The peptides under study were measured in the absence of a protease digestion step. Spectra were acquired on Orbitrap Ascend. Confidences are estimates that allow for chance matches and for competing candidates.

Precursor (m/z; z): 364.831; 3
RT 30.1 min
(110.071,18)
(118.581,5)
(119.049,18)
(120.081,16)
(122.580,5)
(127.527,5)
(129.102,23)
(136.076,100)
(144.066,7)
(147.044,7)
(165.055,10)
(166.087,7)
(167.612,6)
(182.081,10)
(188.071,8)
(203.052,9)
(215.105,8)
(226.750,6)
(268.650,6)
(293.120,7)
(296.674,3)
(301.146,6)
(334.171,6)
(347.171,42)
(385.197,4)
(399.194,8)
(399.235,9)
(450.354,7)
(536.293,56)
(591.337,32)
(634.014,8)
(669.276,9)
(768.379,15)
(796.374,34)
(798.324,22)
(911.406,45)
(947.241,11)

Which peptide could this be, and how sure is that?
LERHMEDY (prob. 99%)

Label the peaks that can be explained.
- immonium Y, 136.076
- b4, 536.293
- b7, 911.406
- b6, 796.374
- immonium H, 110.071
- a6, 768.379
- y1, 182.081
- b3, 399.235
- b5^2+, 334.171
- b4^2+, 268.650

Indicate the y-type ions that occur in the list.
y1.

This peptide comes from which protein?
Rho guanine nucleotide exchange factor 7 (ARHGEF7, Q14155), residues 420 to 427.

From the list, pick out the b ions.
b3, b4, b5, b6 and b7.

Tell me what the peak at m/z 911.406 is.
Assignment for m/z 911.406: b7, i.e. the first 7 residues (LERHMED), charge 1+.